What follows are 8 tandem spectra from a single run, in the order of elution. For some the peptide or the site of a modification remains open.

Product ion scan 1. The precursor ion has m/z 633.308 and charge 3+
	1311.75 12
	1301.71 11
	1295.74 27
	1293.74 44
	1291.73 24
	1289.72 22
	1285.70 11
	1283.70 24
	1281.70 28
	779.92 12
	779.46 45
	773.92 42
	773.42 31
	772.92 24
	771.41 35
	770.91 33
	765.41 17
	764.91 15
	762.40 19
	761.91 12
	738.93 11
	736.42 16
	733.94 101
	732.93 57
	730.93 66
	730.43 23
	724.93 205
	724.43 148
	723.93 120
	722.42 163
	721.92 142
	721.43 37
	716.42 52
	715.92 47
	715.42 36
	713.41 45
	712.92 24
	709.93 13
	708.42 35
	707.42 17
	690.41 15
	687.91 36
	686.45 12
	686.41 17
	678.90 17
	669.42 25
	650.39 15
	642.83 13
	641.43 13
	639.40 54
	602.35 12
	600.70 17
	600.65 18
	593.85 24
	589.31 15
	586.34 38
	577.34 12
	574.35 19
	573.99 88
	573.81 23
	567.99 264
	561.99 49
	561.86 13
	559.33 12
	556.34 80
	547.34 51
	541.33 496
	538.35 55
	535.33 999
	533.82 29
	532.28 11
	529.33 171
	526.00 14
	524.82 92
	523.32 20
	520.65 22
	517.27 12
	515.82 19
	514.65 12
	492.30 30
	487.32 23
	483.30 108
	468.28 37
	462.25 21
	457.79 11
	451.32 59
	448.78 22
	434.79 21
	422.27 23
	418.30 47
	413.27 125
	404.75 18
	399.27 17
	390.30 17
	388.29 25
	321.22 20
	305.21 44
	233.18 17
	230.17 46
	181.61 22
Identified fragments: y1+ +K[TMTpro] 451.32; y2+ +S 538.35; y3+ +T 639.40; y6++ +RAS[Phospho] 517.27; y7++ +L 573.81; b1+ +[TMTpro]-L 418.30; y4-H3PO4+ 708.42; y5-H3PO4+ 779.46; y6-H3PO4++ 468.28; y7-H3PO4++ 524.82; b2-H3PO4+ 487.32; b5-H3PO4++ 462.25; a1+ 390.30; precursor-H3PO4+++ 600.65; tag ion 305.21
Rank 1: [TMTpro]-LS[Phospho]S[Phospho]LRAS[Phospho]TSK[TMTpro] 90%
Molecular formula: C59[13C]14H133N16[15N]4O31P3 | From protein: Small ribosomal subunit protein eS6 (RPS6, P62753) | Neutral mass: 1896.902 Da | Order taken from the database: R5-S7

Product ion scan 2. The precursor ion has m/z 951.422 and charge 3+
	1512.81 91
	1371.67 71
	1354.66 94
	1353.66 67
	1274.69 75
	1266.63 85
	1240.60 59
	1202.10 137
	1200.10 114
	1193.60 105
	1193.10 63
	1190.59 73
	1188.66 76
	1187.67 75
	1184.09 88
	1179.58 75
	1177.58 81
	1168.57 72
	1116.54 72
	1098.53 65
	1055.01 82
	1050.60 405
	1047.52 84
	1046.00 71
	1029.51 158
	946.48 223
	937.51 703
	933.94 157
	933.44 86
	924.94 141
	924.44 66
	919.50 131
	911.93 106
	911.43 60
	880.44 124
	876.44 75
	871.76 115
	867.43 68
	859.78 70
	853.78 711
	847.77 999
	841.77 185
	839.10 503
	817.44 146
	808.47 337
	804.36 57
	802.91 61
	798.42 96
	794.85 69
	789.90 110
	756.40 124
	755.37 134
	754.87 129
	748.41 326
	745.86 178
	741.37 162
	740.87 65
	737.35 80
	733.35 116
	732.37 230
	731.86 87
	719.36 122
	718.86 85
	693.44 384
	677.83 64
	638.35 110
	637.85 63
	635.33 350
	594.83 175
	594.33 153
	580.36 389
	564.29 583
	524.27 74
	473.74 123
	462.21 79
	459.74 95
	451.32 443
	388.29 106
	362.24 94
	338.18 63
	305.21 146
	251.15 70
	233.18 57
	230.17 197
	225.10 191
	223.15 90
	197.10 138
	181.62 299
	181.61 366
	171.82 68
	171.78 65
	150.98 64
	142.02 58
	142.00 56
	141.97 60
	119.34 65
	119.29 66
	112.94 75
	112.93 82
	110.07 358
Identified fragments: y1+ +K[TMTpro] 451.32; y2+ +E 580.36; y3+ +L 693.44; y4+ +D 808.47; y5+ +E 937.51; y6+ +I 1050.60; y7++ +H 594.33; y8+ +S 1274.69; y8++ 637.85; b1+ +[TMTpro]-G 362.24; b3+ +SD 564.29; b4+ +A 635.33; b5+ +L 748.41; y5-H2O+ 919.50; b6-H3PO4+ 817.44; b7-H3PO4+ 946.48; b8-H3PO4+ 1047.52; internal SHI 338.18; H immonium 110.07; tag ion 305.21; y7++ isotope 594.83
Rank 1: [TMTpro]-GSDALS[Phospho]ETS[Phospho]S[Phospho]VSHIEDLEK[TMTpro] 80%; [TMTpro]-GSDALS[Phospho]ETS[Phospho]SVS[Phospho]HIEDLEK[TMTpro] 10%; [TMTpro]-GSDALS[Phospho]ETSS[Phospho]VS[Phospho]HIEDLEK[TMTpro] 5%
Too few site-determining ions to place the modification firmly.
From protein: Pyridoxal-dependent decarboxylase domain-containing protein 1 (PDXDC1, Q6P996) | Neutral mass: 2851.244 Da

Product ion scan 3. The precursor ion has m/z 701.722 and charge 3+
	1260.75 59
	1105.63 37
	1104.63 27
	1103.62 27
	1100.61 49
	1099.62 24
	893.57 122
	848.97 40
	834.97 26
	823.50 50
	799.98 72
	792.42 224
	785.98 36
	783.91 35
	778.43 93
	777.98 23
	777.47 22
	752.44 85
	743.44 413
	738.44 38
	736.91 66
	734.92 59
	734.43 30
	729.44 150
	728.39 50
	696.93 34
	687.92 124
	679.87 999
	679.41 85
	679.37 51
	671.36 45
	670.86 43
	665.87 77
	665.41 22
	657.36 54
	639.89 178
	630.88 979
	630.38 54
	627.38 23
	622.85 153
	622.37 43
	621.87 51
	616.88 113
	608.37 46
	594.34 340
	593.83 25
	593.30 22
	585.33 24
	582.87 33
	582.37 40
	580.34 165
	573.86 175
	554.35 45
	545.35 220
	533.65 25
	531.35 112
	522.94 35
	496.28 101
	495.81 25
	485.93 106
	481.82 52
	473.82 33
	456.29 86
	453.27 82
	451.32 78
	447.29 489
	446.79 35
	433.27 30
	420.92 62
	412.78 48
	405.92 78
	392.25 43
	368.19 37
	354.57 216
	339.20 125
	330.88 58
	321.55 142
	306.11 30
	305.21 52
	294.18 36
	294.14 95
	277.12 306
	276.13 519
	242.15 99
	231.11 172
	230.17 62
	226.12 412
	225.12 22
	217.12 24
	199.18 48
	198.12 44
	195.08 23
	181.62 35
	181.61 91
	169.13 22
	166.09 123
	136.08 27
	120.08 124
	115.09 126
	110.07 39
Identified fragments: y1+ +F 166.09; y2+ +Q 294.14; b1+ +[TMTpro]-S 392.25; b2++ +K[TMTpro] 412.78; b3++ +S[Phospho] 496.28; b5++ +PV 594.34; b6++ +G 622.85; b7++ +N 679.87; b8++ +P 728.39; b9++ +Q 792.42; b10++ +L 848.97; y2-H2O+ 276.13; y2-NH3+ 277.12; b3-H3PO4+ 893.57; b3-H3PO4++ 447.29; b4-H3PO4++ 495.81; b5-H3PO4++ 545.35; b5-H2O++ 585.33; b6-H3PO4++ 573.86; b7-H3PO4+ 1260.75; b7-H3PO4++ 630.88; b7-H2O++ 670.86; b7-NH3++ 671.36; b8-H3PO4++ 679.41; b9-H3PO4++ 743.44; b9-NH3++ 783.91; b10-H3PO4++ 799.98; internal PQ-CO 198.12; internal PQ 226.12; internal QL 242.15; internal PQL 339.20; internal PVGN 368.19; internal PVGNPQ 593.30; F immonium 120.08; tag ion 305.21
Rank 1: [TMTpro]-SK[TMTpro]S[Phospho]PVGNPQLIQF 99%
Molecular formula: C80[13C]14H154N19[15N]4O28P | From protein: Meiosis regulator and mRNA stability factor 1 (MARF1, Q9Y4F3) | Neutral mass: 2102.144 Da | Order taken from the database: P4-V5

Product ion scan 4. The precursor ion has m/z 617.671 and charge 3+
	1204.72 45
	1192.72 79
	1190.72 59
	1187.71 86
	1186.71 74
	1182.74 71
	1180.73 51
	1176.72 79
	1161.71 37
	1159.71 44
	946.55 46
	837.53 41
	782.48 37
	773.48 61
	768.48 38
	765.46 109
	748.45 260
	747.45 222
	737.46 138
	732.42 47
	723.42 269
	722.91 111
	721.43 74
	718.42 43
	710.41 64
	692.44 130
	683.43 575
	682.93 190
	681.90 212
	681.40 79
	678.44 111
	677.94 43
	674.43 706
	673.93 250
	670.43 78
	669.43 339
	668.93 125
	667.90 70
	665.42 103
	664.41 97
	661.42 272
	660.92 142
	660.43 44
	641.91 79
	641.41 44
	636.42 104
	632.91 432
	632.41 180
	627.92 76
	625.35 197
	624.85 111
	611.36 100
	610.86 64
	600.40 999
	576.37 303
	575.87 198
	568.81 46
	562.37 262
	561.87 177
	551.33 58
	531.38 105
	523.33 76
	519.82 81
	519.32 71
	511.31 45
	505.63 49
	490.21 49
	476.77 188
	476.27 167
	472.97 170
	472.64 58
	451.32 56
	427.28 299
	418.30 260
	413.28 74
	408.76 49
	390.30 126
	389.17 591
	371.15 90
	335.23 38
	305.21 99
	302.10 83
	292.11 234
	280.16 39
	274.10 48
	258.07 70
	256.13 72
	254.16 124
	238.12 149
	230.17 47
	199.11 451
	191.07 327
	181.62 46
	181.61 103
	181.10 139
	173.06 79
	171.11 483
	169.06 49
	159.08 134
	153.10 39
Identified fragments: y2+ +GD 191.07; y3+ +T 292.11; y4+ +P 389.17; y5+ +T 490.21; b1+ +[TMTpro]-L 418.30; b2+ +L 531.38; b5++ +S[Phospho]PR 476.27; b8++ +PSL 624.85; b9++ +L 681.40; y2-H2O+ 173.06; y3-H2O+ 274.10; y4-H2O+ 371.15; b3-H3PO4+ 600.40; b5-H3PO4++ 427.28; b7-H3PO4++ 519.32; b8-H3PO4++ 575.87; b9-H3PO4++ 632.41; b10-H3PO4++ 682.93; b10-H2O++ 722.91; a1+ 390.30; internal PTG-H2O 238.12; internal PTG 256.13; internal PRPSL 551.33; internal PRPSLL 664.41; tag ion 305.21; b5++ isotope 476.77; b7-H3PO4++ isotope 519.82
Rank 1: [TMTpro]-LLS[Phospho]PRPSLLTPTGD 99%
Molecular formula: C73[13C]7H137N18[15N]2O27P | From protein: Nuclear receptor corepressor 2 (NCOR2, Q9Y618) | Neutral mass: 1849.991 Da | Order taken from the database: S3-R5, P6-L8, G13-D14

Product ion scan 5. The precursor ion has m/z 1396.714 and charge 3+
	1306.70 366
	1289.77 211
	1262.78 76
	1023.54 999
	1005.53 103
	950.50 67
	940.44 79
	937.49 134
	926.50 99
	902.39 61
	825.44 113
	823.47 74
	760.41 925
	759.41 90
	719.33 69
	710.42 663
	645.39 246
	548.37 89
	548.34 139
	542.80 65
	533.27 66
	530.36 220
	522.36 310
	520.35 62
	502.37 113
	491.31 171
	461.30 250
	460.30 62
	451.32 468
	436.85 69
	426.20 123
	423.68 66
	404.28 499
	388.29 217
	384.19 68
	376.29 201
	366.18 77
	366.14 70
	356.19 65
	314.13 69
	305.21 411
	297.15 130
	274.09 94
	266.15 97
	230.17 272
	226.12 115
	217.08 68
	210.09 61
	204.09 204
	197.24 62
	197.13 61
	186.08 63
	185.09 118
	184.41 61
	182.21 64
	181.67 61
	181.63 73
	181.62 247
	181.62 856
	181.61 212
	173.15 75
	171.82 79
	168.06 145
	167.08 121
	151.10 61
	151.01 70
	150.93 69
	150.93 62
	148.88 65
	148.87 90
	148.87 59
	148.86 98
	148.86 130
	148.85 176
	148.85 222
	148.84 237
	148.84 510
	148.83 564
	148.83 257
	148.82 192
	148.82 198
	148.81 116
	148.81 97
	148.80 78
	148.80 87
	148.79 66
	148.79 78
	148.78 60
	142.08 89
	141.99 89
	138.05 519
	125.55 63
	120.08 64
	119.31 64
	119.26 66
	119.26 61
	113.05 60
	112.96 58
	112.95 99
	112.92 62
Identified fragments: y1+ +K[TMTpro] 451.32; y2+ +A 522.36; y4+ +GM 710.42; y5+ +N[Deamidated] 825.44; y6+ +T 926.50; y7+ +P 1023.54; y10+ +PSV 1306.70; b1+ +[TMTpro]-V 404.28; b2+ +S 491.31; b3+ +G 548.34; b4+ +P 645.39; b5+ +D 760.41; b7+ +PK[TMTpro] 1289.77; y7-H2O+ 1005.53; b13-H3PO4++ 937.49; a1+ 376.29; internal PAQ 297.15; internal PTN[Deamidated] 314.13; internal SPAQ 384.19; tag ion 305.21
Rank 1: [TMTpro]-VSGPDPK[TMTpro]PGS[Phospho]NC[Carbamidomethyl]SPAQSVLSEVPSVPTN[Deamidated]GMAK[TMTpro] 90%
Molecular formula: C158[13C]21H295N40[15N]6O61PS2 | From protein: Ubiquitin-like modifier-activating enzyme 1 (UBA1, P22314) | Neutral mass: 4187.120 Da | Order taken from the database: P6-K7, P8-V22, P23-V25, G29-M30

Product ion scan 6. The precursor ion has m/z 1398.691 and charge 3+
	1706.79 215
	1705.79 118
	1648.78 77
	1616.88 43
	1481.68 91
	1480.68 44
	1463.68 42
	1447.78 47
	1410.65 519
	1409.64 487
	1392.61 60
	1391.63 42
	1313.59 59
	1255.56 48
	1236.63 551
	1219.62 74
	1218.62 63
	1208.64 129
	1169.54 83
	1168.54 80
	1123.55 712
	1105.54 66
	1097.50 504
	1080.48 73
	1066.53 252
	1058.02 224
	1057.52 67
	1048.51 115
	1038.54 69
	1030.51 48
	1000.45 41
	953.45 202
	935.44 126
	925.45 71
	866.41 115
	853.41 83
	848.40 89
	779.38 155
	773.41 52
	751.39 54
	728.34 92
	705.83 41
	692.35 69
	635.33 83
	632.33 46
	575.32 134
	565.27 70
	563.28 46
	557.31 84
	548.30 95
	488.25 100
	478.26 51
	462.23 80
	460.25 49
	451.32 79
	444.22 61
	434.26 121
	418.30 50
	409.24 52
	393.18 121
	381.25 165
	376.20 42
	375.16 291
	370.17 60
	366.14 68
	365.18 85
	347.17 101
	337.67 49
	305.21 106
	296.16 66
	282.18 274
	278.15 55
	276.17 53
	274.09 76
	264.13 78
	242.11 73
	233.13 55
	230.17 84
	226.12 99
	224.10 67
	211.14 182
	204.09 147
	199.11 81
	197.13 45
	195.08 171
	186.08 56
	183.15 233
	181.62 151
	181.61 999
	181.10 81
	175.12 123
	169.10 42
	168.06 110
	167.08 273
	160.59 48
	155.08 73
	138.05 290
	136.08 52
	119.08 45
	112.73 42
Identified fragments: y1+ +R 175.12; y2+ +T 276.17; y5+ +GTM 565.27; y6+ +Y 728.34; y9+ +GSQ 1000.45; y10+ +P 1097.50; y11+ +A 1168.54; y12+ +S 1255.56; y14+ +PG 1409.64; y15+ +A 1480.68; y17+ +PA 1648.78; y18+ +G 1705.79; y22++ 1057.52; b1+ +[TMTpro]-E 434.26; b2+ +N 548.30; b3+ +S 635.33; b4+ +G 692.35; b5+ +S 779.38; b6+ +S 866.41; b7+ +S 953.45; b8+ +I 1066.53; b9+ +G 1123.55; b10+ +I 1236.63; b14+ 1616.88; y10-NH3+ 1080.48; y14-H2O+ 1391.63; y14-NH3+ 1392.61; b6-H2O+ 848.40; b7-H2O+ 935.44; b8-H2O+ 1048.51; b9-H2O+ 1105.54; b10-H2O+ 1218.62; b10-NH3+ 1219.62; a5+ 751.39; a7+ 925.45; a8+ 1038.54; a10+ 1208.64; internal GP 155.08; internal PA 169.10; internal PT-H2O 181.10; internal IP-CO 183.15; internal VP 197.13; internal PT 199.11; internal IP 211.14; internal PGS-H2O 224.10; internal GPA 226.12; internal PGS 242.11; internal PTP-H2O 278.15; internal PIA 282.18; internal PTP 296.16; internal PGSQ 370.17; internal IGIP 381.25; internal PPTI 409.24; Y immonium 136.08; tag ion 305.21; y22++ isotope 1058.02; y11+ isotope 1169.54; y14+ isotope 1410.65; y15+ isotope 1481.68; y18+ isotope 1706.79
Rank 1: [TMTpro]-ENSGSSSIGIPIAVPTPS[Phospho]PPTIGPAAPGSAPGSQYGTMTR via the M+2 peak 60%; [TMTpro]-ENSGSSSIGIPIAVPT[Phospho]PSPPTIGPAAPGSAPGSQYGTMTR via the M+2 peak 35%
Too few site-determining ions to place the modification firmly.
From protein: Isoform 3 of Abl interactor 1 (ABI1, Q8IZP0-3) | Neutral mass: 4193.051 Da (M+2 peak)

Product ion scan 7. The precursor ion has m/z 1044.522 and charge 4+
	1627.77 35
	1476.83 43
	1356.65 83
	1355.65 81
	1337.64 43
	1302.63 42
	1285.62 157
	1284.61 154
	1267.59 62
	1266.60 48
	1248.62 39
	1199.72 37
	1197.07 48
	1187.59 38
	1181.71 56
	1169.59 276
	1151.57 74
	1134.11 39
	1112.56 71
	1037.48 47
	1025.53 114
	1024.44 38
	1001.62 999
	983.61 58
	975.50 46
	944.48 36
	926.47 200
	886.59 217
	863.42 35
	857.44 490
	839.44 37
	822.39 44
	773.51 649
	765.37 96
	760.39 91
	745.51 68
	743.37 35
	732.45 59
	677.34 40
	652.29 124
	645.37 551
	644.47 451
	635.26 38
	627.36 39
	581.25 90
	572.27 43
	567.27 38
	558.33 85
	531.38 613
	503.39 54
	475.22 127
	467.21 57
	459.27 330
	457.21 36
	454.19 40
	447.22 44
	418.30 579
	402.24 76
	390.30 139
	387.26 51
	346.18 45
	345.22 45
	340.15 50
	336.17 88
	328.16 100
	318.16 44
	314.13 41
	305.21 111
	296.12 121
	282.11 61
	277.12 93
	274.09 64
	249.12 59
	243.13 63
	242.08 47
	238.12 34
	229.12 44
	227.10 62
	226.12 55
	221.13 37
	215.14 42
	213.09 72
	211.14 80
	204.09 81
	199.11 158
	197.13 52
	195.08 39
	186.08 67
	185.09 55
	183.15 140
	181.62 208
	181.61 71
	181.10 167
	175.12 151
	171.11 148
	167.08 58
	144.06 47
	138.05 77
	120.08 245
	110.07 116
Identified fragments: y1+ +R 175.12; y3+ +GL 345.22; y4+ +G 402.24; y5+ +G 459.27; y6+ +V 558.33; y7+ +S 645.37; y8+ +D 760.39; y9+ +P 857.44; y10+ +S[Phospho] 1024.44; b1+ +[TMTpro]-L 418.30; b2+ +I 531.38; b3+ +L 644.47; b4+ +E 773.51; b5+ +L 886.59; b6+ +D 1001.62; b8+ +PT 1199.72; y7-H2O+ 627.36; y8-NH3+ 743.37; y9-H2O+ 839.44; y10-H3PO4+ 926.47; y11-H3PO4+ 1025.53; y12-H3PO4+ 1112.56; y13-H3PO4+ 1169.59; y14-H3PO4+ 1284.61; y15-H3PO4+ 1355.65; y18-H3PO4+ 1627.77; b6-H2O+ 983.61; b8-H2O+ 1181.71; a1+ 390.30; a2+ 503.39; a4+ 745.51; internal LG 171.11; internal PT-H2O 181.10; internal PI-CO 183.15; internal DP-CO 185.09; internal PT 199.11; internal PI 211.14; internal DP 213.09; internal LE-CO 215.14; internal TF-CO 221.13; internal EP 227.10; internal LD 229.12; internal LE 243.13; internal TF 249.12; internal FE 277.12; internal DPT-H2O 296.12; internal DPT 314.13; internal PTH-H2O 318.16; internal PTF-H2O 328.16; internal PTH 336.17; internal PTF 346.18; internal HMNA 454.19; internal PTHM 467.21; internal PTFE 475.22; internal PTFEP 572.27; internal PTHMN 581.25; internal PTHMNA 652.29; internal PIPTHM 677.34; H immonium 110.07; F immonium 120.08; tag ion 305.21; y14-H3PO4+ isotope 1285.62; y15-H3PO4+ isotope 1356.65
Rank 1: [TMTpro]-LILELDPTFEPIPTHMNALGSQAN[Deamidated]GSVS[Phospho]PDSVGGGLR 90%
Molecular formula: C173[13C]7H290N45[15N]2O62PS | From protein: Tensin-3 (TNS3, Q68CZ2) | Neutral mass: 4174.059 Da | Order taken from the database: P7-T8, F9-V27, G35-L36

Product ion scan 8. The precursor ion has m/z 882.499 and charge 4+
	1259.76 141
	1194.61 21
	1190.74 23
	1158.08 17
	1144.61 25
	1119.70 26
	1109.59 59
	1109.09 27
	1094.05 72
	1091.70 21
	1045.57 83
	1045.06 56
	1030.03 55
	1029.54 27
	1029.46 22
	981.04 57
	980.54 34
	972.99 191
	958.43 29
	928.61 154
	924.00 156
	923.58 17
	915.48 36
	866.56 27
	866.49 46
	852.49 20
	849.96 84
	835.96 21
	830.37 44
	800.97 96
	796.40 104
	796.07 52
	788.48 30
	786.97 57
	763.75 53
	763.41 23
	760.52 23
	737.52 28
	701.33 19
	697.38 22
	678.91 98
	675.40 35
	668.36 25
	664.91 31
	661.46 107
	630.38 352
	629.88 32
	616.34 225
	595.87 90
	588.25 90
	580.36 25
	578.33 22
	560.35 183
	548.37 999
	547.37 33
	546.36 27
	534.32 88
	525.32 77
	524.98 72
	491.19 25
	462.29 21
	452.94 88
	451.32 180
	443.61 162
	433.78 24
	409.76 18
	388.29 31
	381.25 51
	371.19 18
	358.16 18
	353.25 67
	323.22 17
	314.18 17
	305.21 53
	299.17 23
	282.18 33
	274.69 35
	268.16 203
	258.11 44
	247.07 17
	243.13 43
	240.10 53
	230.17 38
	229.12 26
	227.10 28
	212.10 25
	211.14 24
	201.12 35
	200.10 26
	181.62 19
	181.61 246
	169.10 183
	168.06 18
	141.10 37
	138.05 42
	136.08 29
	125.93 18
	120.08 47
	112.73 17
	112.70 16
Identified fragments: y1+ +K[TMTpro] 451.32; y2+ +P 548.37; y2++ 274.69; y3+ +I 661.46; y4+ +V 760.52; y6+ +PA 928.61; b1+ +[TMTpro]-K[TMTpro] 737.52; b2+ +E 866.56; b2++ 433.78; b3+ +G 923.58; b3++ 462.29; b5+ +PV 1119.70; b5++ 560.35; b6+ +A 1190.74; b6++ 595.87; b10++ 849.96; b11++ +M 915.48; b12++ +D 972.99; b13++ +L 1029.54; b14++ +E 1094.05; b15++ +Q 1158.08; b7-H3PO4+ 1259.76; b7-H3PO4++ 630.38; b8-H3PO4++ 678.91; b10-H3PO4++ 800.97; b11-H3PO4++ 866.49; b12-H3PO4++ 924.00; b13-H3PO4++ 980.54; b14-H3PO4++ 1045.06; b15-H3PO4++ 1109.09; b16-H3PO4++ 1144.61; a5+ 1091.70; internal PA-CO 141.10; internal PA 169.10; internal QA 200.10; internal DL-CO 201.12; internal LP 211.14; internal DL 229.12; internal EQ-H2O 240.10; internal LE 243.13; internal MD 247.07; internal EQ 258.11; internal PVA 268.16; internal LPA 282.18; internal QAV 299.17; internal DLE 358.16; internal LEQ 371.19; internal AVLP 381.25; internal PFMD 491.19; internal PPFMD 588.25; internal PPFMDL 701.33; F immonium 120.08; tag ion 305.21; b13-H3PO4++ isotope 981.04; b13++ isotope 1030.03; b14-H3PO4++ isotope 1045.57; b15-H3PO4++ isotope 1109.59
Rank 1: [TMTpro]-K[TMTpro]EGPVAS[Phospho]PPFMDLEQAVLPAVIPK[TMTpro] via the M+1 peak 99%
Molecular formula: C141[13C]21H265N30[15N]6O45PS | From protein: Serine/threonine-protein kinase WNK1 (WNK1, Q9H4A3) | Neutral mass: 3525.967 Da (M+1 peak) | Order taken from the database: P4-V5, S7-F10, A16-L18, P19-A20

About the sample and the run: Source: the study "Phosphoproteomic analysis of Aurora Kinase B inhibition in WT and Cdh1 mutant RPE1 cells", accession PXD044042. In terms of species, the sample is from Homo sapiens. Conditions of this sample: strain: RPE1; material: cells; tmt mix: wild type and Cdh1 mutant, barasertib and untreated. Proteins were cut into peptides with trypsin. Peptides were fragmented with HCD and the spectra were recorded on Orbitrap Eclipse.